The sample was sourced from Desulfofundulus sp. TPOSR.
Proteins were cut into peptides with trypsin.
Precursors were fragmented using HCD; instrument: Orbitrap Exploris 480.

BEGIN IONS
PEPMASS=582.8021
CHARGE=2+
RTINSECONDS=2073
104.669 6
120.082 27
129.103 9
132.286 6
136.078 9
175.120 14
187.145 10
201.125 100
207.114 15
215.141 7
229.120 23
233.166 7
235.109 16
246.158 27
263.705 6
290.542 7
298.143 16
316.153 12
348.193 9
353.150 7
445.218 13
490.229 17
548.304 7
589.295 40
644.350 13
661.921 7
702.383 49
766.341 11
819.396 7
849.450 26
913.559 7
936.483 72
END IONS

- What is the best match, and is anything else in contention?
  DISFLVEDAR
Probability correct: 99%
Next best: n/a

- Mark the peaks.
  201.125 [a2], 936.483 [y8], 702.383 [y6], 589.295 [y5], 120.082 [F immonium], 246.158 [y2], 849.450 [y7], 229.120 [b2], 490.229 [y4], 235.109 [int. SF], 298.143 [b3-H2O], 207.114 [int. SF-CO], 175.120 [y1], 316.153 [b3], 348.193 [int. ISF]